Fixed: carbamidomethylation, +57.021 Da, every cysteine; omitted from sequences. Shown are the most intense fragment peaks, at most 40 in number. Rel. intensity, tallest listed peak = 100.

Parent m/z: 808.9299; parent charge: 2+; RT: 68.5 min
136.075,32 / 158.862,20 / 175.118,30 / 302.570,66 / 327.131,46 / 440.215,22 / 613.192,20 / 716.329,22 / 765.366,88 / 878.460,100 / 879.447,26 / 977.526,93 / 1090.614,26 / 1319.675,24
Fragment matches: 175.12 (y1+); 765.37 (y7+); 878.46 (y8+); 977.53 (y9+); 1090.61 (y10+); 1319.68 (y12+); 327.13 (internal PND); 440.22 (internal PNDL)
Call: LSPNDLVLSTDSLSR
Posterior probability: 90%
Monoisotopic mass: 1615.8417 Da; Error: +2.2 ppm; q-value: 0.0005; Protein: Uncharacterized protein (ASPBRDRAFT_123307, A0A1L9UL52); Residues: 329-343; Species: Aspergillus brasiliensis; Observed mass: 1615.845 Da; Residues whose order the peaks leave open: L1-P3, N4-D5, S9-S14

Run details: Sample origin: Aspergillus brasiliensis CBS 101740. Sample conditions: strain: CBS 101740; material: conidia; treatment: untreated control; dose: 0 J/cm2. The proteins had been digested by trypsin. The peptides were measured on Q Exactive HF.